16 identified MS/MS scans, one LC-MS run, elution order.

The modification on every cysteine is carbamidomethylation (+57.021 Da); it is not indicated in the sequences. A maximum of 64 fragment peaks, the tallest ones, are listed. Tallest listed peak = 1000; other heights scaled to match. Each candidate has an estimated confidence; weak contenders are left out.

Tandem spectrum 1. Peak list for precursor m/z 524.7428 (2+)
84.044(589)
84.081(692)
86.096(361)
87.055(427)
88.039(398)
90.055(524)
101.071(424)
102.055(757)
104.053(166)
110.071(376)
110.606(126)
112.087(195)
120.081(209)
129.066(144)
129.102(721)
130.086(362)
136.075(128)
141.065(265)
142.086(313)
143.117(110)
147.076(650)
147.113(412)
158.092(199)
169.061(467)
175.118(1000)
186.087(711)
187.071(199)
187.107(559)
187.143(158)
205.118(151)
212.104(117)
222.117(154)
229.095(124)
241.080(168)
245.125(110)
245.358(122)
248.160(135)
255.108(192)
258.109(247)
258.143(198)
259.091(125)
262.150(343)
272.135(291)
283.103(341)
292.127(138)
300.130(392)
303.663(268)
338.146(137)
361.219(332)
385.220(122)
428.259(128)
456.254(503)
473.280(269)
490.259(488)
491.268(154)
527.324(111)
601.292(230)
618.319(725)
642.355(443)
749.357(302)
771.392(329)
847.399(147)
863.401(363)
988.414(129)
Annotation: imm. E-H2O at 84.044 | imm. N at 87.055 | imm. Q at 101.071 | imm. E at 102.055 | imm. M at 104.053 | imm. R-NH3 at 112.087 | a2 at 158.092 | b2-NH3 at 169.061 | y1 at 175.118 | b2 at 186.087 | y2-NH3 at 245.125 | y2 at 262.150 | a3 at 272.135 | b3-NH3 at 283.103 | b3 at 300.130 | y3 at 361.219 | y4 at 490.259 | y5-NH3 at 601.292 | y5 at 618.319 | y6 at 749.357 | y7 at 863.401
Best match: ANNMQEVSR
Chance of being right: 0.99

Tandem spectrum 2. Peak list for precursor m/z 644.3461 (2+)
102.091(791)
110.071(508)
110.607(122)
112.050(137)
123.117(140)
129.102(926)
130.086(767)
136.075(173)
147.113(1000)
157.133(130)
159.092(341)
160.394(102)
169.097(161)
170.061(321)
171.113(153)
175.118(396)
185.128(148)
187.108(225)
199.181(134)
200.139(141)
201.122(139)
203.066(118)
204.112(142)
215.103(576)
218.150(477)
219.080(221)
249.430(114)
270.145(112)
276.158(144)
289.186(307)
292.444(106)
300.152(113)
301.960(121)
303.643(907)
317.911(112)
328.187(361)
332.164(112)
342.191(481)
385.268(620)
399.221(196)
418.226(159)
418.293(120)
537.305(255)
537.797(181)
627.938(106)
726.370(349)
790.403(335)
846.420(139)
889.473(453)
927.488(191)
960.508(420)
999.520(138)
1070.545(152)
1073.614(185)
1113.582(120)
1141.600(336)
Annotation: y1-H2O at 129.102 | y1-NH3 at 130.086 | y1 at 147.113 | internal-LA-CO at 157.133 | internal-AV at 171.113 | internal-LA at 185.128 | a2 at 187.108 | y2-H2O at 200.139 | y2-NH3 at 201.122 | b2 at 215.103 | y2 at 218.150 | y3 at 289.186 | b3 at 328.187 | b4 at 399.221 | y4 at 418.226 | y10(2+) at 537.305 | y7 at 790.403 | y8 at 889.473 | y9 at 960.508 | b9 at 999.520 | b10 at 1070.545 | a11 at 1113.582 | b11 at 1141.600
Best match: VDLAVTRDEAAK
Chance of being right: 0.99

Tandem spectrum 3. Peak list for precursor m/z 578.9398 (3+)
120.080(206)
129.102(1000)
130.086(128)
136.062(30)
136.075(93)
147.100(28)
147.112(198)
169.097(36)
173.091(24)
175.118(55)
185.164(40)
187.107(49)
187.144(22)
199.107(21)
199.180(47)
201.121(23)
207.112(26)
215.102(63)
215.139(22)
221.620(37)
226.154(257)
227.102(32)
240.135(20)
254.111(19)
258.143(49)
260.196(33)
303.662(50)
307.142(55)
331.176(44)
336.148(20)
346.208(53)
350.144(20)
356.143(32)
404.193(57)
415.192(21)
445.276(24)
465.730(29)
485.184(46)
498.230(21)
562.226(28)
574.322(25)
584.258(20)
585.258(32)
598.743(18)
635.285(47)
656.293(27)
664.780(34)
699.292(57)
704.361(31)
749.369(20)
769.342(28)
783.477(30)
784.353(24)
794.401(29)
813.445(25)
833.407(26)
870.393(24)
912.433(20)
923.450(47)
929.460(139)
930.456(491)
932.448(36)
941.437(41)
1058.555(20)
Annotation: imm. F at 120.080 | y1-H2O at 129.102 | y1-NH3 at 130.086 | y1 at 147.112 | y2 at 260.196 | b5(2+) at 350.144 | b3 at 415.192 | b4-CH4SO at 498.230 | b4 at 562.226 | b10-H2O(2+) at 598.743 | b5-CH4SO at 635.285 | b11(2+) at 664.780 | b5 at 699.292 | y7 at 794.401 | y8 at 923.450
Best match: REEM[+15.9949]HLEDSANFIK
Chance of being right: 0.99

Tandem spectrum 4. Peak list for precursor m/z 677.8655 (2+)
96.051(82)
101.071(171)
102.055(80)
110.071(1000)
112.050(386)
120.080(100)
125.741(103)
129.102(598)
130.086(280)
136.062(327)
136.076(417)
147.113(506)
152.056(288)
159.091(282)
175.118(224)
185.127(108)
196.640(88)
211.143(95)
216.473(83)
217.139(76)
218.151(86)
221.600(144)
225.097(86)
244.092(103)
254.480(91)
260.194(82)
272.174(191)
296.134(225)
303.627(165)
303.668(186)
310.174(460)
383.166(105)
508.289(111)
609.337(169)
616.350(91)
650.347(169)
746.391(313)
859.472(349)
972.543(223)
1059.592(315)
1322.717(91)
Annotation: imm. H at 110.071 | imm. Y at 136.076 | y1 at 175.118 | b3 at 296.134 | b4 at 383.166 | y4 at 508.289 | b6 at 609.337 | b7 at 746.391 | y7 at 859.472 | y9 at 1059.592
Best match: TGHSLLHTLYGR
Chance of being right: 0.99

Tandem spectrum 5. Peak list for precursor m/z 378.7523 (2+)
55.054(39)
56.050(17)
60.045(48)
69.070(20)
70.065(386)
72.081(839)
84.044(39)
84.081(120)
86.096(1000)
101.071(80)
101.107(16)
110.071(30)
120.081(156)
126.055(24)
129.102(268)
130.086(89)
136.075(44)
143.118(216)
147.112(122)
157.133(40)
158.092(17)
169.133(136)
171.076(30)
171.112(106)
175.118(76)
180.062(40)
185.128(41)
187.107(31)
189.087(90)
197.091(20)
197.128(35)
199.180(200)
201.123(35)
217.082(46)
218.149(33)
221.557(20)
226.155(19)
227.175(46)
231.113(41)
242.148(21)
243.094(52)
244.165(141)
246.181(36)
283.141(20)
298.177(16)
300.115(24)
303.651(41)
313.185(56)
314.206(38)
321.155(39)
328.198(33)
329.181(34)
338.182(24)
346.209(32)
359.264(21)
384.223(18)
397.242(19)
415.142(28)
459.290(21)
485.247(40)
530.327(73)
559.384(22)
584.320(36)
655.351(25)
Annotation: imm. Q-NH3 at 84.044 | imm. K-NH3 at 84.081 | imm. L/I at 86.096 | imm. Q at 101.071 | imm. K at 101.107 | y1-H2O at 129.102 | y1-NH3 at 130.086 | y1 at 147.112 | a2 at 199.180 | y2-NH3 at 201.123 | y2 at 218.149 | b2 at 227.175 | internal-AIQ at 313.185 | y3-H2O at 328.198 | y3-NH3 at 329.181 | y3 at 346.209 | internal-AIQA at 384.223 | y4 at 459.290 | y5 at 530.327
Best match: LLAIQAK
Chance of being right: 0.99

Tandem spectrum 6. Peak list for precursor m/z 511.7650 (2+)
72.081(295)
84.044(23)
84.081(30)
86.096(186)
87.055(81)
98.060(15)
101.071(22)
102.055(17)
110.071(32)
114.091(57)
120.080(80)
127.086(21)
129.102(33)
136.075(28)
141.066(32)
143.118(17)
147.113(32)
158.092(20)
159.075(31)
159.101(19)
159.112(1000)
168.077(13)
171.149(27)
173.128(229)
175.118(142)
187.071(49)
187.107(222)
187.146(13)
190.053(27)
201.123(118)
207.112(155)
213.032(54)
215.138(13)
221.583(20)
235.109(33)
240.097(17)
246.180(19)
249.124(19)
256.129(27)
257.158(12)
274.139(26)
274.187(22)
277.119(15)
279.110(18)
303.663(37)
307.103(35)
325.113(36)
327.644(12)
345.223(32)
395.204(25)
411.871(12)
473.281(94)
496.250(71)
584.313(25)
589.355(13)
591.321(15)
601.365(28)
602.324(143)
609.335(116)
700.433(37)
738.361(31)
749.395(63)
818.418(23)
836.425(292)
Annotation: imm. V at 72.081 | imm. E-H2O at 84.044 | imm. Q at 101.071 | imm. E at 102.055 | imm. F at 120.080 | y1-NH3 at 158.092 | a2 at 159.112 | y1 at 175.118 | b2 at 187.107 | internal-SF-CO at 207.112 | internal-SF at 235.109 | internal-FE-CO at 249.124 | b3-H2O at 256.129 | y2-NH3 at 257.158 | b3 at 274.139 | y2 at 274.187 | internal-FE at 277.119 | y3 at 345.223 | y4 at 473.281 | y5-H2O at 584.313 | y5 at 602.324 | y6 at 749.395 | y7-H2O at 818.418 | y7 at 836.425
Best match: SVSFEQAVR
Chance of being right: 0.99

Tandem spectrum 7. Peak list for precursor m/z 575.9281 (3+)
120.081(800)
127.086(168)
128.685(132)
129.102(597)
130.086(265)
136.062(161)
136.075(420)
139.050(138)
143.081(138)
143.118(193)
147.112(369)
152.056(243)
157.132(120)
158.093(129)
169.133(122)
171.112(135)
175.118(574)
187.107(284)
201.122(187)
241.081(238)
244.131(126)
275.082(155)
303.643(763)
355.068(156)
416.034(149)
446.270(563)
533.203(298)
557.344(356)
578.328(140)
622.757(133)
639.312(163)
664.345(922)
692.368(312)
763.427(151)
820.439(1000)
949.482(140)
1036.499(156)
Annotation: y1-NH3 at 158.093 | y1 at 175.118 | b2-NH3 at 241.081 | internal-GVS at 244.131 | y4 at 446.270 | b4 at 533.203 | y6 at 664.345 | y7 at 763.427 | y8 at 820.439
Best match: QEQM[+15.9949]CNVGVSMGLTR
Chance of being right: 0.90

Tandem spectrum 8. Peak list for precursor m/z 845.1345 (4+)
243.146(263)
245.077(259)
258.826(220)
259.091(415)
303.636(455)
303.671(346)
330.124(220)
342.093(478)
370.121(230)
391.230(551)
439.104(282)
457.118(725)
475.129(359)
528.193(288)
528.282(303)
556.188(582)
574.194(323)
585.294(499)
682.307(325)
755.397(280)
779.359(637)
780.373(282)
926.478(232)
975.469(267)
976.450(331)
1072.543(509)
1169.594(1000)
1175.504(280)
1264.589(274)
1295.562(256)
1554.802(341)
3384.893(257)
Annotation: internal-NK at 243.146 | b2 at 245.077 | internal-EE at 259.091 | b3-H2O at 342.093 | y3 at 391.230 | b4-H2O at 457.118 | b4 at 475.129 | y4 at 528.282 | b5-H2O at 556.188 | b5 at 574.194 | y9(2+) at 585.294 | internal-PFYHH at 682.307 | internal-PPFYHH at 779.359 | y7 at 975.469 | y8 at 1072.543 | y9 at 1169.594 | y19(2+) at 1175.504
Best match: EDDDVIVNKPHVSDEEEEEPPFYHHPFK
Chance of being right: 0.90

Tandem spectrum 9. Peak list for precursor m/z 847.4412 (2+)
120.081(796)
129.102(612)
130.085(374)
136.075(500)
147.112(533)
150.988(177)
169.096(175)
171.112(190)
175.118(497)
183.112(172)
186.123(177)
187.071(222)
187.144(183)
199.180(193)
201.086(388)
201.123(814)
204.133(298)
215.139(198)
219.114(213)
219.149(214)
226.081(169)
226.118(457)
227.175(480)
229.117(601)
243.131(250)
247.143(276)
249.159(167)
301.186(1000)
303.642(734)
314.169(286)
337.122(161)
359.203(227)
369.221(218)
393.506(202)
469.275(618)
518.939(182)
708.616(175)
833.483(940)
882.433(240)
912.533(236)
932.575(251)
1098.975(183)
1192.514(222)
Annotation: y1-H2O at 129.102 | y1-NH3 at 130.085 | y1 at 147.112 | y2-H2O at 186.123 | a2 at 201.123 | y2 at 204.133 | internal-APG at 226.118 | b2 at 229.117 | y3 at 301.186 | y5 at 469.275 | y9 at 833.483
Best match: LDLSGEM[+15.9949]VPGPLPAPGK
Chance of being right: 0.90

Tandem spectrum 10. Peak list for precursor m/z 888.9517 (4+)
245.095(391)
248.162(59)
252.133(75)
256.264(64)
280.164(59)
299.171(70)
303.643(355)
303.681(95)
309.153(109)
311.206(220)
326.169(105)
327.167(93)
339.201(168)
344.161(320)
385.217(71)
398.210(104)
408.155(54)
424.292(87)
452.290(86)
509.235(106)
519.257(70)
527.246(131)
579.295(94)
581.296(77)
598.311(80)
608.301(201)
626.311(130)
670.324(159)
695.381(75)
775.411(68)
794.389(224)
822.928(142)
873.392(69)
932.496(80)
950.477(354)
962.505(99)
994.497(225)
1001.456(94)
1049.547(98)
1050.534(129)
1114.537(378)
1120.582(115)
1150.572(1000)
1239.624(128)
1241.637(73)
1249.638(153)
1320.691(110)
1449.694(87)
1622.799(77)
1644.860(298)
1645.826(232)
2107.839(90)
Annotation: b2 at 245.095 | y2 at 248.162 | internal-VAQ at 299.171 | internal-VPE at 326.169 | internal-QLP at 339.201 | b3-CH4SO at 344.161 | y3 at 385.217 | b3 at 408.155 | y5 at 579.295 | b12(2+) at 670.324 | y7 at 794.389 | y16(2+) at 822.928 | b7 at 873.392 | y9 at 950.477 | y19-CH4SO(2+) at 962.505 | y19(2+) at 994.497 | b8 at 1001.456 | y10 at 1049.547 | b9-CH4SO at 1050.534 | b9 at 1114.537 | y11 at 1120.582 | y16 at 1644.860 | b15-NH3 at 1645.826
Best match: M[+15.9949]PYLSHQQLPAGILPM[+15.9949]VPEVAQAVGVSQGHHTK
Chance of being right: 0.90

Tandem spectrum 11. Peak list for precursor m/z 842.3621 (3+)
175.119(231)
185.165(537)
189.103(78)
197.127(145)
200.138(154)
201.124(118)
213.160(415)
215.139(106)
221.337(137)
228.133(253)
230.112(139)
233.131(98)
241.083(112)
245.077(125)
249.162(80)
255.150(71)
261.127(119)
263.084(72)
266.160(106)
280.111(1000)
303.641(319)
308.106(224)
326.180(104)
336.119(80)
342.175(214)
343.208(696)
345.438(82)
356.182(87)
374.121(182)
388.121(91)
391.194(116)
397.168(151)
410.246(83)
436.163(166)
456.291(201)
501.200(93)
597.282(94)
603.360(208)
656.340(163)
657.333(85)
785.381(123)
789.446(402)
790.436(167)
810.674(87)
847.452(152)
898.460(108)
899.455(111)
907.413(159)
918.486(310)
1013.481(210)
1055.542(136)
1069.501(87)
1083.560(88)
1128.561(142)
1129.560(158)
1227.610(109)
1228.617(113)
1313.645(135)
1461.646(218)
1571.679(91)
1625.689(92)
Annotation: y1 at 175.119 | a2 at 280.111 | b2 at 308.106 | y3-NH3 at 326.180 | y3 at 343.208 | b3 at 436.163 | y4 at 456.291 | y5 at 603.360 | y6 at 789.446 | y14(2+) at 907.413 | y7 at 918.486 | y8 at 1055.542 | y10 at 1313.645
Best match: CFQEM[+15.9949]LEEEEEHEWFIPAR
Chance of being right: 0.99

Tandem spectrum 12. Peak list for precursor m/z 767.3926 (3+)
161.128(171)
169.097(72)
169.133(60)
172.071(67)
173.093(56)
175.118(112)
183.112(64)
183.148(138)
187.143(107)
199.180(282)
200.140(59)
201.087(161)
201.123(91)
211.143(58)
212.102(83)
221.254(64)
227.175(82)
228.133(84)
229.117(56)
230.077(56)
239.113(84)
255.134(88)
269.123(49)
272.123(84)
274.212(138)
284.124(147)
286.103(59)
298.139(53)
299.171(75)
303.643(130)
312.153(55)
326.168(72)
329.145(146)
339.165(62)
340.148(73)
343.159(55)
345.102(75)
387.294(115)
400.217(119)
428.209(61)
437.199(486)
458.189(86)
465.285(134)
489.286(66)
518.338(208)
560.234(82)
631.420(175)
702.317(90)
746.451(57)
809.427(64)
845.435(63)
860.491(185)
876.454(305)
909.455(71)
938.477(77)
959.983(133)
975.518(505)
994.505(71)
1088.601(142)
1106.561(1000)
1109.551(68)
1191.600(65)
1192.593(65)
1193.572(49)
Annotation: b2 at 172.071 | y1 at 175.118 | b3 at 269.123 | y4 at 489.286 | y14(2+) at 845.435 | y15(2+) at 909.455 | y16(2+) at 959.983
Best match: GNPLTQDILNLYQEPDGTRR
Chance of being right: 0.90

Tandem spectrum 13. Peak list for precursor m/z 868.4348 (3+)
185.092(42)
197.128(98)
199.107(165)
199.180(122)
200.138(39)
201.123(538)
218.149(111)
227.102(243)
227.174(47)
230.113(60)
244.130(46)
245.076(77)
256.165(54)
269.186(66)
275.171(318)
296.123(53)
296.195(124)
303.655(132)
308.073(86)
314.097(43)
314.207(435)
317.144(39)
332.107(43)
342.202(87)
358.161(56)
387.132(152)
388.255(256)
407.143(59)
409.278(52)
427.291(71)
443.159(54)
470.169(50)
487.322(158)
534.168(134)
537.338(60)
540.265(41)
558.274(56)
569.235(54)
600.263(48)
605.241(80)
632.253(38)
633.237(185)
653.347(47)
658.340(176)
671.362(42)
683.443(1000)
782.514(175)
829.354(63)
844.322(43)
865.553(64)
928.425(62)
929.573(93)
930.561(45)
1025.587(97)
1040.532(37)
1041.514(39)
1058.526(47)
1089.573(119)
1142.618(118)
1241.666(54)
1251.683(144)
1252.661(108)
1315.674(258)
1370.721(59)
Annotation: internal-VP at 197.128 | internal-EP-CO at 199.107 | internal-IL-CO at 199.180 | y2-H2O at 200.138 | b2 at 201.123 | y2 at 218.149 | internal-EP at 227.102 | internal-IL at 227.174 | internal-TQ at 230.113 | internal-DE at 245.076 | y3 at 275.171 | b3-H2O at 296.195 | internal-CM[+15.9949] at 308.073 | internal-DES-H2O at 314.097 | b3 at 314.207 | internal-STQ at 317.144 | internal-DES at 332.107 | internal-LID at 342.202 | internal-IDE at 358.161 | internal-PEC at 387.132 | y4 at 388.255 | internal-CM[+15.9949]V at 407.143 | b4-H2O at 409.278 | b4 at 427.291 | y5 at 487.322 | internal-PECM[+15.9949] at 534.168 | internal-PVVLGA at 537.338 | internal-PECM[+15.9949]V at 633.237 | b6-H2O at 653.347 | y12(2+) at 658.340 | b6 at 671.362 | y7 at 683.443 | y8 at 782.514 | y9-CH4SO at 865.553 | b10-H2O at 1040.532 | b10-NH3 at 1041.514 | b10 at 1058.526 | y10 at 1089.573 | y12 at 1315.674
Best match: SILIDESTQATEPECM[+15.9949]VPVVLGAK
Chance of being right: 0.99

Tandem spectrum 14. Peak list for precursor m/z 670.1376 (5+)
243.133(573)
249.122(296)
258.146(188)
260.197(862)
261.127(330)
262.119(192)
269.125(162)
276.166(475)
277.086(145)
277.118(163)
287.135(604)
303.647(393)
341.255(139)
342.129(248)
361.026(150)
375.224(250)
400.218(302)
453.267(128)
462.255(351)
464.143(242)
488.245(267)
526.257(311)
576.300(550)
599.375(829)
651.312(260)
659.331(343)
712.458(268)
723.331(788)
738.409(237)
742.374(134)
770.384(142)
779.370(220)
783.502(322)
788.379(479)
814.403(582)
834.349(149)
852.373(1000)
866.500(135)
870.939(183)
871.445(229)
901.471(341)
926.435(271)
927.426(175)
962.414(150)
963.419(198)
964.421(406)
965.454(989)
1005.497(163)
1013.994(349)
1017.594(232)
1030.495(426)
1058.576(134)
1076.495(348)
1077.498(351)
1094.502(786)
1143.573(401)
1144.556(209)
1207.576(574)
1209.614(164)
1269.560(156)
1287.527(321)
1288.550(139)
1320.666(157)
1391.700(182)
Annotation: internal-LE at 243.133 | internal-EF-CO at 249.122 | internal-EK at 258.146 | y2 at 260.197 | internal-PNG at 269.125 | internal-EM[+15.9949] at 277.086 | internal-EF at 277.118 | internal-SQA at 287.135 | b3 at 341.255 | internal-PDE at 342.129 | y3 at 375.224 | internal-ISQA at 400.218 | y4 at 462.255 | internal-M[+15.9949]NSD at 464.143 | internal-PNGEK at 526.257 | y5 at 576.300 | y6-CH4SO at 659.331 | y6 at 723.331 | b7 at 738.409 | b13(2+) at 742.374 | y7-CH4SO at 788.379 | b15(2+) at 814.403 | y7 at 852.373 | b8 at 866.500 | b16(2+) at 870.939 | b16(2+) iso1 at 871.445 | y8 at 965.454 | b19-NH3(2+) at 1005.497 | b19(2+) at 1013.994 | y9-CH4SO at 1030.495 | y9-H2O at 1076.495 | y9-H2O iso1 at 1077.498 | y9 at 1094.502 | y10 at 1207.576 | y11 at 1320.666 | y12 at 1391.700
Best match: IVKPNGEKPDEFESGISQALLELEM[+15.9949]NSDLK
Chance of being right: 0.99

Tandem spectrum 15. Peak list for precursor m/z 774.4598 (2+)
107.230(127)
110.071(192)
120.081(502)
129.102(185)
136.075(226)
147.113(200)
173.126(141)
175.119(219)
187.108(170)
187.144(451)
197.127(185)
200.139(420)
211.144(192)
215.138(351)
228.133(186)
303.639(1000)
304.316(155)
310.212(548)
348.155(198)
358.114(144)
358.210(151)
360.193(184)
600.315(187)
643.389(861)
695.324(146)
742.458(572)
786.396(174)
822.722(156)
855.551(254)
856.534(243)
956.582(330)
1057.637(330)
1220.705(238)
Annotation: imm. Y at 136.075 | y1 at 175.119 | a2 at 187.144 | b2-H2O at 197.127 | internal-LN-CO at 200.139 | b2 at 215.138 | internal-LN at 228.133 | b3-H2O at 310.212 | y3 at 360.193 | y6 at 643.389 | y7 at 742.458 | y8 at 855.551 | y9 at 956.582 | y10 at 1057.637 | y11 at 1220.705
Best match: LTIYTTLVGLLNAR
Chance of being right: 0.99

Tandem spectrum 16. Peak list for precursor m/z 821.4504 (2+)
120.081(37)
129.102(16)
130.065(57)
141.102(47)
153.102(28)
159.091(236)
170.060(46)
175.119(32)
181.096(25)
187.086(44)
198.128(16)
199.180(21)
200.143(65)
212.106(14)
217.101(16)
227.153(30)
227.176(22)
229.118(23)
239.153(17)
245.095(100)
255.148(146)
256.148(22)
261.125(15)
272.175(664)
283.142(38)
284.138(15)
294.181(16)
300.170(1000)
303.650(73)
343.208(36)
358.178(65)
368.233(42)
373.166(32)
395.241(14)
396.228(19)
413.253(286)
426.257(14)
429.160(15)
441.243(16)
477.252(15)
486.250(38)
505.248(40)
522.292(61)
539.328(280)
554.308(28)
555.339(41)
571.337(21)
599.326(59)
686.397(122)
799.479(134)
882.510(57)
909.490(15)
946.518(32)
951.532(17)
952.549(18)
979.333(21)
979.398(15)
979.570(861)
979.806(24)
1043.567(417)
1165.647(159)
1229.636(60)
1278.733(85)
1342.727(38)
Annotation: imm. F at 120.081 | imm. W at 159.091 | y1 at 175.119 | internal-LL-CO at 199.180 | internal-PM[+15.9949]-CO at 217.101 | internal-LL at 227.176 | internal-PM[+15.9949] at 245.095 | y2-NH3 at 255.148 | internal-M[+15.9949]L at 261.125 | internal-WP at 284.138 | b2 at 300.170 | y3 at 343.208 | internal-PM[+15.9949]L at 358.178 | b3-H2O at 395.241 | b3 at 413.253 | internal-PM[+15.9949]LF at 505.248 | y9(2+) at 522.292 | y5 at 539.328 | a4 at 571.337 | b4 at 599.326 | y6 at 686.397 | y7 at 799.479 | y8 at 946.518 | y9-CH4SO at 979.570 | y9 at 1043.567 | y10-CH4SO at 1165.647 | y10 at 1229.636 | y11-CH4SO at 1278.733 | y11 at 1342.727
Best match: WLLWPM[+15.9949]LFPVAPR
Chance of being right: 0.99

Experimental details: Species listed for the study: Caenorhabditis elegans and Homo sapiens. Protease: trypsin. Which instrument and fragmentation? Q Exactive HF and HCD.